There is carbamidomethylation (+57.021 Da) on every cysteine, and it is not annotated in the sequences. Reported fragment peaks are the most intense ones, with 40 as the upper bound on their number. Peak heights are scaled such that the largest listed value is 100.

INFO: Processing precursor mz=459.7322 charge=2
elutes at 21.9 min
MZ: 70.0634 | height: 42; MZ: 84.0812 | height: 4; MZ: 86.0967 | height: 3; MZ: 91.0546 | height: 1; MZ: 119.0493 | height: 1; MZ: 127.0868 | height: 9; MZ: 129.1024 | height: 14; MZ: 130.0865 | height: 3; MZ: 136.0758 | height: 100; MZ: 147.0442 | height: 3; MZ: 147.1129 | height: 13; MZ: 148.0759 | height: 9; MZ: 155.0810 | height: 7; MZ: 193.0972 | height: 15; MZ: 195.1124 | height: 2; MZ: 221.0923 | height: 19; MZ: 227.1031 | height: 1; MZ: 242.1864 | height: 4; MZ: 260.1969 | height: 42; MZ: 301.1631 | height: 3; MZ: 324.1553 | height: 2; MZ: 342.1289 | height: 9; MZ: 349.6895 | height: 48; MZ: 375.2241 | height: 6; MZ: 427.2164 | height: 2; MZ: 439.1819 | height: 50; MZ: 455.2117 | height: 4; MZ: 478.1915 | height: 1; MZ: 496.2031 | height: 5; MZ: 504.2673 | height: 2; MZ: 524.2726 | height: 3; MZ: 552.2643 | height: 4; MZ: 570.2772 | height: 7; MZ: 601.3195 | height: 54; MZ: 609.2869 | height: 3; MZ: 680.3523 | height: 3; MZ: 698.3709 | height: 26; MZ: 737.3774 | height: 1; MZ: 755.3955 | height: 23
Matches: {"YGPPEDLK": "99%"}
Matched intensity: 93%; Source protein: 1,4-alpha-glucan-branching enzyme (SMACR_04163, A0A8S8ZS78); Species: Sordaria macrospora; Precursor neutral mass: 917.450 Da
Ion assignments: [(136.0758, "immonium Y"), (601.3195, "y5"), (439.1819, "internal PPED"), (349.6895, "y6++"), (260.1969, "y2"), (70.0634, "immonium P"), (698.3709, "y6"), (755.3955, "y7"), (221.0923, "b2"), (193.0972, "a2"), (129.1024, "y1-H2O"), (147.1129, "y1"), (342.1289, "internal PED"), (127.0868, "internal GP-CO"), (155.0810, "internal GP"), (375.2241, "y3"), (84.0812, "immonium K-NH3"), (242.1864, "y2-H2O"), (552.2643, "internal PPEDL"), (455.2117, "internal PEDL"), (130.0865, "y1-NH3"), (86.0967, "immonium L/I"), (301.1631, "y5++"), (195.1124, "internal PP"), (324.1553, "internal PPE"), (504.2673, "y4"), (227.1031, "internal PE"), (737.3774, "y7-H2O")]

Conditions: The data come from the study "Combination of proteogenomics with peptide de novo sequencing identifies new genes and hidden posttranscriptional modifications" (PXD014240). This sample is of Sordaria macrospora origin. The sample: strain: R19027 (wild type); genotype: wild type; genome: PRJNA391581; material: mycelium; time: 7 days; medium: BMM liquid medium; method: trypsin digestion, pH 8. Cleavage enzyme: trypsin.